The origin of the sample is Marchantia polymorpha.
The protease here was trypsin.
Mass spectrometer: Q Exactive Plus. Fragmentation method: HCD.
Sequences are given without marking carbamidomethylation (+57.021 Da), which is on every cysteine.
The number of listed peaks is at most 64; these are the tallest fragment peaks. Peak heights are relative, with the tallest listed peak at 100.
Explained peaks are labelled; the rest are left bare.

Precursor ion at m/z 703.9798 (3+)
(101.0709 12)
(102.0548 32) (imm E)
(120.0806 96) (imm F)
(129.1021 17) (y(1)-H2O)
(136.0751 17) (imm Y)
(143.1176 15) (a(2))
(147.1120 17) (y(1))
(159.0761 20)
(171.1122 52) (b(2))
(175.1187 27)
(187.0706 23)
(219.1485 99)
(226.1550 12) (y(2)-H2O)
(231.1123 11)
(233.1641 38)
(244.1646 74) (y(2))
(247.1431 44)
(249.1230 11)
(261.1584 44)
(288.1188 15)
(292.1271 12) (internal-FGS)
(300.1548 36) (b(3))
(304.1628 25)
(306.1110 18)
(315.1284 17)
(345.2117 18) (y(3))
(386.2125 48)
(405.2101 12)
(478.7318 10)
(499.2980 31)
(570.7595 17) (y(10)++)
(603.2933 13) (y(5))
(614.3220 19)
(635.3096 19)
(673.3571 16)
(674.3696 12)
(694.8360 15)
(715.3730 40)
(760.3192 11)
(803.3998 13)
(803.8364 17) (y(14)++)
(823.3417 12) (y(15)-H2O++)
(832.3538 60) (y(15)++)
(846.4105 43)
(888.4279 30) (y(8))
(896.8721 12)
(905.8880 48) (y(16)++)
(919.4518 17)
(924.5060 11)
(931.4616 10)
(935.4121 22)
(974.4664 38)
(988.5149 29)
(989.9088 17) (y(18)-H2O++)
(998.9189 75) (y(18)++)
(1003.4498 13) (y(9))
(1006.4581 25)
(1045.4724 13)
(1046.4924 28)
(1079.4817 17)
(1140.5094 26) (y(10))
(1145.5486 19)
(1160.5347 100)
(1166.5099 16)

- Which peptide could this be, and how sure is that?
  IGEFGSDTYHN[Deamidated]GLDEETPK
Estimated probability: 99%
Other possibilities: none found

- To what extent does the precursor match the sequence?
  The error is +0.1 ppm relative to the theoretical m/z of 703.9798.

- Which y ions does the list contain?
  y1, y2, y3, y5, y8, y9, y10, y14, y15, y16 and y18.

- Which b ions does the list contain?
  b2 and b3.

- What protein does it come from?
  protein-histidine N-methyltransferase (Mp_7g19620, A0AAF6C1H8), residues 605 to 623.